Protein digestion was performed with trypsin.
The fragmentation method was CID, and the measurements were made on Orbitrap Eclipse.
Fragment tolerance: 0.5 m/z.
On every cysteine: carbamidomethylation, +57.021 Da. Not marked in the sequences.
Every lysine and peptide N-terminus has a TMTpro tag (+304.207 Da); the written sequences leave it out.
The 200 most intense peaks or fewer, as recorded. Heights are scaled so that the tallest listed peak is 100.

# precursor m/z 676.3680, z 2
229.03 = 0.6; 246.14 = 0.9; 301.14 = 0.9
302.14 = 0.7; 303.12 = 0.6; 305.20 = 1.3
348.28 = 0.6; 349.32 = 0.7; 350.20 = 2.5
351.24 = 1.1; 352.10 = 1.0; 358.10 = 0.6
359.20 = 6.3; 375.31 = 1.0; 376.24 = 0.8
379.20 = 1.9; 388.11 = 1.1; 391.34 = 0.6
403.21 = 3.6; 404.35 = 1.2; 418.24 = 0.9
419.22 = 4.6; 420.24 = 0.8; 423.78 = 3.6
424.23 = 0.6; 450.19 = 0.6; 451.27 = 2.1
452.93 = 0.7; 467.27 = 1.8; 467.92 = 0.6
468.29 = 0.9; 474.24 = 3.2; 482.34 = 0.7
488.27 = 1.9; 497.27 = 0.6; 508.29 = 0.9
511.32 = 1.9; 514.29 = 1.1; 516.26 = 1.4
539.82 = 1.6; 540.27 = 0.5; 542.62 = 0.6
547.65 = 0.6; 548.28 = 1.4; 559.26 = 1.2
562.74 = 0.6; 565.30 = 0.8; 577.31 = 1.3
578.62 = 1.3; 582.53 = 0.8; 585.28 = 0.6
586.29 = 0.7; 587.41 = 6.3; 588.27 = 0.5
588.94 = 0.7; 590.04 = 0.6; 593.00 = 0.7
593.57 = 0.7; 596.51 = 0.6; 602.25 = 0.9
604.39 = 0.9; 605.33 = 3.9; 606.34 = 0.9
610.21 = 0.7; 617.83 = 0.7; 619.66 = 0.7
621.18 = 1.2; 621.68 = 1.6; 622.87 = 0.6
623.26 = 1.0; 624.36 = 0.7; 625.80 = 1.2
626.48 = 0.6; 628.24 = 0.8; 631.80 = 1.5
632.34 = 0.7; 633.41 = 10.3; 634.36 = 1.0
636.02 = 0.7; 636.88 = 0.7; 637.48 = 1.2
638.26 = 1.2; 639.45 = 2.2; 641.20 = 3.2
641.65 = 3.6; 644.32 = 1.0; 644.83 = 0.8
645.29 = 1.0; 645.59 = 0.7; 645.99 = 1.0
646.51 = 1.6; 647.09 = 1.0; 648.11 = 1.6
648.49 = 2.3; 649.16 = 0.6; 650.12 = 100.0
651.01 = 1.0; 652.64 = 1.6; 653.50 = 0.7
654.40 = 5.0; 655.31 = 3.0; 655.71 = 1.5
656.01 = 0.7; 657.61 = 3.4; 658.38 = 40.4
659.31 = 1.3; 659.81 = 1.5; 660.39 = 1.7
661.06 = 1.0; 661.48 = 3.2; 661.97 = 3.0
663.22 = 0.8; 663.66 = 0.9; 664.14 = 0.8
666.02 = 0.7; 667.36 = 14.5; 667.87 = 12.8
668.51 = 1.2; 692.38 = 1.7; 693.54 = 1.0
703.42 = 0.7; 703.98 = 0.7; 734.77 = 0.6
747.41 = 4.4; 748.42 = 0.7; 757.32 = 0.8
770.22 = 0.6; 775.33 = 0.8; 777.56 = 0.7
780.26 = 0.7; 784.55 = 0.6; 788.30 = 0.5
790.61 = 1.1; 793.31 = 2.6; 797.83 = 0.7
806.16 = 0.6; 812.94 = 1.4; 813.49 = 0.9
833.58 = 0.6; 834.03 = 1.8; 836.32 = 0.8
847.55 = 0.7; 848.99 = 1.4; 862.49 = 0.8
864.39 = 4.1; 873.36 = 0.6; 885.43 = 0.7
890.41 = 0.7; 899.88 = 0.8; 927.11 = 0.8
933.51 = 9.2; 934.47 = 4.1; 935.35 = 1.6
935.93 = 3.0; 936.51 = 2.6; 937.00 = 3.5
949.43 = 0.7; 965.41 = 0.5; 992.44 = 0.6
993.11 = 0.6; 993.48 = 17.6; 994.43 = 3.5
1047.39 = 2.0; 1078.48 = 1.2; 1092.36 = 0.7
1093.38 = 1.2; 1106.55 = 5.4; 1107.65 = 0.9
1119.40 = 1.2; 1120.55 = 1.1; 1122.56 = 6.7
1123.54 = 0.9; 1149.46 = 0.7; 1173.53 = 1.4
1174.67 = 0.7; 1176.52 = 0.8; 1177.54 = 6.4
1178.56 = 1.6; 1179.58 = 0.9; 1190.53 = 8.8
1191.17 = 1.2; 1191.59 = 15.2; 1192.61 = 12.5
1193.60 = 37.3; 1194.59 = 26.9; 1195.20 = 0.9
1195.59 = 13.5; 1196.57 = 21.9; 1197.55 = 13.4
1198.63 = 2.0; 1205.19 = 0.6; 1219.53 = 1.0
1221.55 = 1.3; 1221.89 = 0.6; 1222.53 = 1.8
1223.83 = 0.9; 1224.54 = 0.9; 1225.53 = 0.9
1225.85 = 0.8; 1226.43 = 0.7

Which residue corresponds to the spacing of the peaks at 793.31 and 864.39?
Observed 71.08, residue mass 71.04, matched to alanine (A).

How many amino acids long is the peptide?
Length: 9 residues.

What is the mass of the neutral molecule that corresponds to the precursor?
1350.721 Da, the result of (m/z minus 1.00728) times 2.

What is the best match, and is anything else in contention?
NWSTAEIAR, secure

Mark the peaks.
{"993.48": "b(6)", "667.36": "precursor-H2O^2", "933.51": "y(8)", "1177.54": "b(8)", "359.20": "y(3)", "587.41": "b(2)-H2O", "1106.55": "b(7)", "419.22": "b(1)", "747.41": "y(7)", "934.47": "y(8) isotope", "864.39": "b(5)", "605.33": "b(2)", "994.43": "b(6) isotope", "793.31": "b(4)", "1178.56": "b(8) isotope", "606.34": "b(2) isotope", "1107.65": "b(7) isotope", "420.24": "b(1) isotope", "748.42": "y(7) isotope"}

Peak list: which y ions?
y3, y7 and y8.

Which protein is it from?
Flavodoxin (KY5_7219, A0A291QL31), residues 13 to 21.

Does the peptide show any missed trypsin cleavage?
No.

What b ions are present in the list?
b1, b2, b4, b5, b6, b7 and b8.